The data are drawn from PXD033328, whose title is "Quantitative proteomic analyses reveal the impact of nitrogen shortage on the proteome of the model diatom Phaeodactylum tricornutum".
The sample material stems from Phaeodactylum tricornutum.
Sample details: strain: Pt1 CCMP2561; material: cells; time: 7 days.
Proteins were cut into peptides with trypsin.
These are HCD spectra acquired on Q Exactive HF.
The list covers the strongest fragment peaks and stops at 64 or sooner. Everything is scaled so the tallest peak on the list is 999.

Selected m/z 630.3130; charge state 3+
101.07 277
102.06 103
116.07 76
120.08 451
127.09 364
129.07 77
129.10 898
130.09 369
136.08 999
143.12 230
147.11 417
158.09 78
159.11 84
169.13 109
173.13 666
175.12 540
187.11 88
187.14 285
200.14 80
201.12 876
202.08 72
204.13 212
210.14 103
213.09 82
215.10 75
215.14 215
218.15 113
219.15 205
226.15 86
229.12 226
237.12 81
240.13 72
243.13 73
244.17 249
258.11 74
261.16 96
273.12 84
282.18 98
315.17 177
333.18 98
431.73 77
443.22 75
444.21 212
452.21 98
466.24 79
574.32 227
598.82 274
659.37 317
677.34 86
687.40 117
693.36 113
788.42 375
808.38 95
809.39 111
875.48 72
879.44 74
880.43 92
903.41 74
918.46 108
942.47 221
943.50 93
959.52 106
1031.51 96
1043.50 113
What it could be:
1) TVQNADSDVSNALIQEGK: 90%
Molecular formula: C77H129N23O32
Intensity explained: 39%
Backbone bonds with an ion: 8 of 17
Protein: FAD-binding domain-containing protein (PTTT1_LOCUS28407, A0A8J9SBA2)
Position in protein: 34-51
Neutral mass: 1887.917 Da
Residues the ladder does not order: T1-V2, Q3-N4, A5-V9, S10-A12, I14-Q15
Labelled peaks:
101.07: imm. Q
102.06: imm. E
129.10: y1-H2O
130.09: y1-NH3
147.11: y1
173.13: a2
187.11: y2-NH3
201.12: b2
204.13: y2
273.12: internal SNA
315.17: y3-H2O
333.18: y3
443.22: b4
444.21: y4-NH3
574.32: y5
687.40: y6
959.52: y9